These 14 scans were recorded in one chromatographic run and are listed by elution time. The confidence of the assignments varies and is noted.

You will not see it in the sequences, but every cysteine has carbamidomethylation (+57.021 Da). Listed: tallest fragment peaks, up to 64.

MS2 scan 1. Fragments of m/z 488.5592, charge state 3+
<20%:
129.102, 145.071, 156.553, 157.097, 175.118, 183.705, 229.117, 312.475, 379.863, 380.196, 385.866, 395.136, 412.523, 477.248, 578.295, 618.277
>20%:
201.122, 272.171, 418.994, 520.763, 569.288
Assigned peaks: y1+ 175.118, y2+ 272.171, y11++ 618.277, y11+++ 412.523, b2+ 229.117, y9-H3PO4++ 477.248, y10-H3PO4++ 520.763, y11-H3PO4++ 569.288, a2+ 201.122
Putative peptide: VEPSSQSPGRS(+79.97)PR
Conf.: 65%
Runners-up: VEPSSQS(+79.97)PGRSPR [20%]; VEPSS(+79.97)QSPGRSPR [5%]
Same sequence; the site is what is uncertain.
Source protein: ELKS/Rab6-interacting/CAST family member 1 (ERC1, Q8IUD2) | Taxon: Homo sapiens | Neutral mass: 1462.656 Da

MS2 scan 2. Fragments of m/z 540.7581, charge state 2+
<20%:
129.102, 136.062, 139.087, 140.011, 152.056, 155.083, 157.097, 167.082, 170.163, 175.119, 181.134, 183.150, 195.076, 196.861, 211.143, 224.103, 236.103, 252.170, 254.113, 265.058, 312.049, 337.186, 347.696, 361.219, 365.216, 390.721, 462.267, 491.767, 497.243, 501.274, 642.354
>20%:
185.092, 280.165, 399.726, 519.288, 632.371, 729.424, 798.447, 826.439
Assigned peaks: y1+ 175.119, y3+ 361.219, y4+ 462.267, y5+ 519.288, y6+ 632.371, y7+ 729.424, y7++ 365.216, y9++ 497.243, b2+ 185.092, y5-H2O+ 501.274, y8-H3PO4+ 798.447, y8-H3PO4++ 399.726, b2-H2O+ 167.082, b3-H3PO4+ 254.113, a2+ 157.097, prec-H3PO4++ 491.767, int. PL-CO 183.150, int. PL 211.143, int. PS(+79.97) 265.058
Putative peptide: SPS(+79.97)PLGTSVR
Conf.: 99%
Theoretical neutral mass: 1079.5012 Da | Matched intensity: 75% | Bond coverage: 8 of 9 | Source protein: Pleckstrin homology-like domain family B member 2 (PHLDB2, Q86SQ0) | Taxon: Homo sapiens | Neutral mass: 1079.502 Da

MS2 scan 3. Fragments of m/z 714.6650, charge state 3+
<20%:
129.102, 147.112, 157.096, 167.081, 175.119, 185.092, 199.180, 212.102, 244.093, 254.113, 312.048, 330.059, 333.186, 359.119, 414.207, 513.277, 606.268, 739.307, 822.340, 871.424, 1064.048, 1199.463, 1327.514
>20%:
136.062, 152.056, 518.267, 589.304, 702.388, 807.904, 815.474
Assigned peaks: y1+ 175.119, y3+ 333.186, y5+ 518.267, y6+ 589.304, y7+ 702.388, y8+ 815.474, b6+ 739.307, b10+ 1199.463, b11+ 1327.514, b4-H3PO4+ 414.207, b5-H3PO4+ 513.277, b8-H3PO4+ 871.424, int. DQ 244.093, int. DDQ 359.119
Putative peptide: SRTS(+79.97)VQTEDDQLIAGQSAR
Conf.: 50%
Runners-up: SRT(+79.97)SVQTEDDQLIAGQSAR [25%]; S(+79.97)RTSVQTEDDQLIAGQSAR [20%]
Same sequence; the site is what is uncertain.
Neutral mass: 2140.973 Da

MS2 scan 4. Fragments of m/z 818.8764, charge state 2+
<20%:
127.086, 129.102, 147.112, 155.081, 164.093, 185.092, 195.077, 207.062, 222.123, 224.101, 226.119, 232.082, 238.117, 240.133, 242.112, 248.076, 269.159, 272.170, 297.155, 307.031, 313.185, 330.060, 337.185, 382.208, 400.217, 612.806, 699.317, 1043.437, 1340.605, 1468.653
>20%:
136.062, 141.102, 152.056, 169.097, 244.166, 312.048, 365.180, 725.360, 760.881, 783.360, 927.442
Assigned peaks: y1+ 147.112, y2+ 244.166, y9+ 1043.437, y12+ 1340.605, y13++ 699.317, y14+ 1468.653, y15++ 783.360, b2+ 169.097, b3+ 240.133, b4+ 297.155, y1-H2O+ 129.102, y3-H3PO4+ 313.185, y4-H3PO4+ 400.217, b3-H2O+ 222.123, a2+ 141.102, a4+ 269.159, int. GPS-H2O 224.101, int. PAG 226.119, int. GPS 242.112
Putative peptide: APAGPSLEETSVSS(+79.97)PK
Conf.: 80%
Runners-up: APAGPSLEETSVS(+79.97)SPK [10%]
Same sequence; the site is what is uncertain.
Source protein: HEAT repeat-containing protein 6 (HEATR6, Q6AI08) | Taxon: Homo sapiens | Neutral mass: 1635.738 Da

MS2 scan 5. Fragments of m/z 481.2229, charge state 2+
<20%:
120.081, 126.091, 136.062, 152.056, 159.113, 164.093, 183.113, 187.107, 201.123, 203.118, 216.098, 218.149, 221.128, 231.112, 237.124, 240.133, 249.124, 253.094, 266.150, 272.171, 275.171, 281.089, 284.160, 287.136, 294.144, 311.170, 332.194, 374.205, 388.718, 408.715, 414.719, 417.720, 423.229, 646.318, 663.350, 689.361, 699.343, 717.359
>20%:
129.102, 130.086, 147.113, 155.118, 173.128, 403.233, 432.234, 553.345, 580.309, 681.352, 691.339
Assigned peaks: y1+ 147.113, y2+ 218.149, y3+ 275.171, y4+ 332.194, y6+ 580.309, y7+ 681.352, b2+ 281.089, y1-H2O+ 129.102, y1-NH3+ 130.086, y2-NH3+ 201.123, y7-H2O+ 663.350, y8-H2O++ 388.718, b2-H3PO4+ 183.113, b3-H3PO4+ 284.160, b7-H3PO4+ 646.318, b8-H3PO4+ 717.359, a2+ 253.094, prec-H3PO4++ 432.234, int. TGG 216.098, int. TF-CO 221.128, int. TF-H2O 231.112, int. TF 249.124, int. TGGA 287.136, F immonium 120.081
Putative peptide: S(+79.97)LTFTGGAK
Conf.: 95%
Theoretical neutral mass: 960.4318 Da | Matched intensity: 58% | Bond coverage: 6 of 8 | Source protein: Ras association domain-containing protein 8 (RASSF8, Q8NHQ8) | Taxon: Homo sapiens | Neutral mass: 960.431 Da

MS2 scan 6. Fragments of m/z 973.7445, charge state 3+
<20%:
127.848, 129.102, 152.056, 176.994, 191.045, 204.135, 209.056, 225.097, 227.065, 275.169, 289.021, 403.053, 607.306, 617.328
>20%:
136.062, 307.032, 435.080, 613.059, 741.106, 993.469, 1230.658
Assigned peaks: y2+ 204.135, y3+ 275.169, y7+ 607.306, y11+ 993.469, b2+ 225.097, y1-H2O+ 129.102
Putative peptide: SHSTGGLQDTGNQS(+79.97)PLVS(+79.97)PSAMSSSAAGK
Conf.: 30%
Runners-up: SHS(+79.97)TGGLQDTGNQSPLVS(+79.97)PSAMSSSAAGK [10%]; SHST(+79.97)GGLQDTGNQSPLVS(+79.97)PSAMSSSAAGK [5%]; something else [55%]
Same sequence; the site is what is uncertain.
Neutral mass: 2918.212 Da

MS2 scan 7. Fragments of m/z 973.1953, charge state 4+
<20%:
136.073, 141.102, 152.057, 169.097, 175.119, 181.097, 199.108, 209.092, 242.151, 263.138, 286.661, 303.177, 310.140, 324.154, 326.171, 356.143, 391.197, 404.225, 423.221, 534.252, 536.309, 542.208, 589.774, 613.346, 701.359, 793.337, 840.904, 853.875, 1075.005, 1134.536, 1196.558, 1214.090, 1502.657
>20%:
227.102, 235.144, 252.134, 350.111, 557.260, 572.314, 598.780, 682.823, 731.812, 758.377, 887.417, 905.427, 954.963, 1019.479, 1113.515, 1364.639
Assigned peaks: y1+ 175.119, y2+ 303.177, y3+ 404.225, y5+ 572.314, y5++ 286.661, y6+ 701.359, y7+ 758.377, y8+ 887.417, y10+ 1113.515, y10++ 557.260, y13++ 731.812, b2+ 263.138, b3+ 391.197, y11-H3PO4+ 1196.558, y11-H3PO4++ 598.780, y13-H3PO4+ 1364.639, y13-H3PO4++ 682.823, a2+ 235.144, int. PA-CO 141.102, int. PA 169.097, int. PE-CO 199.108, int. PE-H2O 209.092, int. PE 227.102, int. PPE 324.154, int. PEV 326.171, int. PAT(+79.97) 350.111, int. PEE 356.143, int. PPEV 423.221, int. PPEVI 536.309, int. PEEGE 542.208, Y immonium 136.073
Putative peptide: YVQPPEVIGPMRPEQFSDEVEPAT(+79.97)PEEGEPATQR
Conf.: 90%
Theoretical neutral mass: 3888.7554 Da | Matched intensity: 70% | Bond coverage: 11 of 33 | Neutral mass: 3888.752 Da

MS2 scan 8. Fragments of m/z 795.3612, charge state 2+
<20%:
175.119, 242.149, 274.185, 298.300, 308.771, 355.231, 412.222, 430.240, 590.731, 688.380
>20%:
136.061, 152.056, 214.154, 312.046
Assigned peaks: y1+ 175.119, y2+ 274.185, b2+ 242.149, b3+ 355.231, y4-H3PO4+ 430.240, a2+ 214.154
Putative peptide: QILIACS(+79.97)PVSS(+79.97)VR
Conf.: 60%
Runners-up: QILIACS(+79.97)PVS(+79.97)SVR [30%]
Same sequence; the site is what is uncertain.
Source protein: Deoxynucleotidyltransferase terminal-interacting protein 2 (DNTTIP2, Q5QJE6) | Taxon: Homo sapiens | Neutral mass: 1588.708 Da

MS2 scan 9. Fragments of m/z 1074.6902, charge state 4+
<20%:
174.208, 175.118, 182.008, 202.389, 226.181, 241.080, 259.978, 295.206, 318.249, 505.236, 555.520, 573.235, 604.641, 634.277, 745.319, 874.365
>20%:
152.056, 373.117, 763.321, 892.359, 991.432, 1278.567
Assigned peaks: y1+ 175.118, y4+ 505.236, y5+ 634.277, y6+ 763.321, y7+ 892.359, y8+ 991.432, y11+ 1278.567, y6-H2O+ 745.319, int. PCD 373.117, int. PCDLS 573.235
Putative peptide: LSSSEETESTQCCPGSPVAQTES(+79.97)PCDLSSIVEEENTDR
Conf.: 15%
Runners-up: LSSSEETESTQCCPGS(+79.97)PVAQTESPCDLSSIVEEENTDR [15%]; something else [70%]
Same sequence; the site is what is uncertain.
Neutral mass: 4294.732 Da

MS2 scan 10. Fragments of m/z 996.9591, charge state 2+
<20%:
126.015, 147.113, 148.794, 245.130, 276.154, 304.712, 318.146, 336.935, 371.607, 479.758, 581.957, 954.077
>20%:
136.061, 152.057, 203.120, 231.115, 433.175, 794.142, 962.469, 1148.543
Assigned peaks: y1+ 147.113, y2+ 276.154, y8+ 962.469, y9+ 1148.543, b2+ 231.115, b3+ 318.146, b4+ 433.175, a2+ 203.120
Putative peptide: MVSDINNAWGCLEQVEK
Conf.: 90%
Theoretical neutral mass: 1991.9081 Da | Matched intensity: 55% | Bond coverage: 7 of 16 | Source protein: Alpha-actinin-1 (ACTN1, P12814) | Taxon: Homo sapiens | Neutral mass: 1991.904 Da

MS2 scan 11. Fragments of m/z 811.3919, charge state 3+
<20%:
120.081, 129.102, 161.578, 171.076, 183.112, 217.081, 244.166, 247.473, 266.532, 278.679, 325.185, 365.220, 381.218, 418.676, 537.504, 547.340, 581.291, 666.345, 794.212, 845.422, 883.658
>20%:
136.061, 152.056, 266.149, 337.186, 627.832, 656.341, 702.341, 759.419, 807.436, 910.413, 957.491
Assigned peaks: y5+ 547.340, y7+ 759.419, b2+ 217.081, b6+ 581.291, b10+ 910.413, y1-H2O+ 129.102, y9-H3PO4+ 957.491, y12-H3PO4++ 627.832, y13-H3PO4++ 656.341, int. PPA 266.149
Putative peptide: TDPPAVNGASLGPSIS(+79.97)EPDLTSVK
Conf.: 80%
Runners-up: TDPPAVNGASLGPS(+79.97)ISEPDLTSVK [10%]
Same sequence; the site is what is uncertain.
Source protein: Tyrosine-protein phosphatase non-receptor type 14 (PTPN14, Q15678) | Taxon: Homo sapiens | Neutral mass: 2431.154 Da

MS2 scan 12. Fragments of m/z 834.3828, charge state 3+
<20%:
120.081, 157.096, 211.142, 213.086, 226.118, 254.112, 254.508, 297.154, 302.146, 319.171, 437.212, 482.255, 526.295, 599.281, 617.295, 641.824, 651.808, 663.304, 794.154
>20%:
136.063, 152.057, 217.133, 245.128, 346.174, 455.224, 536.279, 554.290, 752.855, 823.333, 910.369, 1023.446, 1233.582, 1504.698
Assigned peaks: y3+ 319.171, y6+ 663.304, y7+ 823.333, y8+ 910.369, y9+ 1023.446, y11+ 1233.582, y11++ 617.295, y14+ 1504.698, y14++ 752.855, b2+ 157.096, y3-NH3+ 302.146, y12-H2O++ 651.808, b3-H2O+ 226.118, b4-H2O+ 297.154, b6-H3PO4+ 455.224, b7-H3PO4+ 554.290, int. PL 211.142, int. PF-CO 217.133, int. PF 245.128, int. PFT 346.174, F immonium 120.081
Putative peptide: GVSAS(+79.97)AVPFTPSSPLLSCSQEGSR
Conf.: 35%
Runners-up: GVS(+79.97)ASAVPFTPSSPLLSCSQEGSR [35%]; GVSASAVPFT(+79.97)PSSPLLSCSQEGSR [20%]
Same sequence; the site is what is uncertain.
Source protein: ARF GTPase-activating protein GIT1 (GIT1, Q9Y2X7) | Taxon: Homo sapiens | Neutral mass: 2500.127 Da

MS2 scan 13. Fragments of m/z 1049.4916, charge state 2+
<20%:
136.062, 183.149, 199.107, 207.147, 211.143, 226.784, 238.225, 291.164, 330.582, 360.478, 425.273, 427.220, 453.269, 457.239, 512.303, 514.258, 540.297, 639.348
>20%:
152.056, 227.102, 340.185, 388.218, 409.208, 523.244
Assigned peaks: y3+ 291.164, y4+ 388.218, b2+ 211.143, b3+ 340.185, b4+ 453.269, b5+ 540.297, y5-H3PO4+ 457.239, a2+ 183.149, a4+ 425.273, a5+ 512.303, int. PE-CO 199.107, int. PE 227.102, int. PEIS 427.220
Putative peptide: IPEISIQDM(+15.99)TAQVTS(+79.97)PSGK
Conf.: 85%
Runners-up: something else [15%]
Theoretical neutral mass: 2096.9701 Da | Matched intensity: 70% | Bond coverage: 6 of 18 | Source protein: Filamin-A (FLNA, P21333) | Taxon: Homo sapiens | Neutral mass: 2096.969 Da

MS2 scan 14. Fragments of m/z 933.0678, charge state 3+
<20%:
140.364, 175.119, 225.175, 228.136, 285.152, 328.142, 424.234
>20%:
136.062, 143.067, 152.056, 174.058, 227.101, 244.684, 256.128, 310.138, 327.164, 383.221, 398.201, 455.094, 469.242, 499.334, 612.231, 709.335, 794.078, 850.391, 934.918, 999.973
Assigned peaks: y1+ 175.119, y3+ 383.221, y6+ 709.335, b1+ 174.058, y16-H3PO4++ 850.391, y18-H3PO4++ 999.973, b5-H2O+ 612.231
Putative peptide: (+42.01)-MEPETALWGPDLQGPEQS(+79.97)PNDAHR
Conf.: 90%
Theoretical neutral mass: 2796.1851 Da | Matched intensity: 28% | Bond coverage: 4 of 23 | Source protein: Zinc finger protein 629 (ZNF629, Q9UEG4) | Taxon: Homo sapiens | Neutral mass: 2796.182 Da

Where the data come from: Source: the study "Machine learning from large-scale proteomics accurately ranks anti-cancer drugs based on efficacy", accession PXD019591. Species: Homo sapiens. Digestion: trypsin. Run on Q Exactive Plus.